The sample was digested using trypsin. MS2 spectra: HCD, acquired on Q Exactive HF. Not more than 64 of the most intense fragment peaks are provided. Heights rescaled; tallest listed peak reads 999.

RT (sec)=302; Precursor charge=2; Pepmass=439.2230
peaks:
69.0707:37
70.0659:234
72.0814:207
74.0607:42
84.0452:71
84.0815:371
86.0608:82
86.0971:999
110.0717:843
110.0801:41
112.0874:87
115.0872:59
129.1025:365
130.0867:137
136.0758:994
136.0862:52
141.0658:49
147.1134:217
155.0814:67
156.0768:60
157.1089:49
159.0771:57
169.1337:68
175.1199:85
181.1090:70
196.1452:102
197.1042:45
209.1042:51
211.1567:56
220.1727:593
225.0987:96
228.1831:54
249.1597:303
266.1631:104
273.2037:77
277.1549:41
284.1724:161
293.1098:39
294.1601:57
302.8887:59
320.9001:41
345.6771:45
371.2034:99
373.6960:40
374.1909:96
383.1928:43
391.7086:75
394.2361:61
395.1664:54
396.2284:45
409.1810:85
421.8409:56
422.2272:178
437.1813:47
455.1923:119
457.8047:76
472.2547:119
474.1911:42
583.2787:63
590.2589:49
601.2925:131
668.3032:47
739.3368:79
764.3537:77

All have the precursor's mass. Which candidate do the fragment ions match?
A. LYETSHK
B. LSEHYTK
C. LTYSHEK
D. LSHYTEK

Best fit: A

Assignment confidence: 99%
Labelled peaks:
74.0607	T immonium
84.0452	E-H2O immonium
84.0815	K-NH3 immonium
86.0971	L/I immonium
110.0717	H immonium
129.1025	y1-H2O
130.0867	y1-NH3
136.0758	Y immonium
147.1134	y1
197.1042	int SH-CO
225.0987	int SH
249.1597	a2
266.1631	y2-H2O
277.1549	b2
284.1724	y2
371.2034	y3
455.1923	int ETSH
472.2547	y4
583.2787	y5-H2O
601.2925	y5
764.3537	y6